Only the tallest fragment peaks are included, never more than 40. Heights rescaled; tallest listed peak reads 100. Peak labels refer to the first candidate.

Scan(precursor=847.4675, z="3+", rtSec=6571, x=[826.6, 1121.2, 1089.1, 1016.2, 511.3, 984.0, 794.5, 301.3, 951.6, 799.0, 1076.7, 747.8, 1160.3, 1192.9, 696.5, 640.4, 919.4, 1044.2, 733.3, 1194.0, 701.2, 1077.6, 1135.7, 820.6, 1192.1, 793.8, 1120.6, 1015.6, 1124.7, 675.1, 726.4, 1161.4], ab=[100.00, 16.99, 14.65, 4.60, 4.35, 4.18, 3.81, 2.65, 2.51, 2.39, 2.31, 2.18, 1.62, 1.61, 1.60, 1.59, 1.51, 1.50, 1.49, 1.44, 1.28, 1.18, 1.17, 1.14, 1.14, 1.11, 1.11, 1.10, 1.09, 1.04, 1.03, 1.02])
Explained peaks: 301.3: b1, 511.3: y5, 747.8: y22^3, 1076.7: y10, 1077.6: y10 M+1
Top candidate: (+229.16)-APGPPLGSM(+15.99)AALRPPLEEPAAPR
Probability: 0.60
Lower-ranked matches: anything else (prob. 0.40)
Measured neutral mass: 2539.381 Da

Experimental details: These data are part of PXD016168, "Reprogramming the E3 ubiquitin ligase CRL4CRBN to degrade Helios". The sample analysed here came from Homo sapiens. Protease: trypsin. The measurements used Orbitrap Fusion Lumos as the mass spectrometer and CID for fragmentation. The fragment scans are low resolution (about ±0.5 m/z).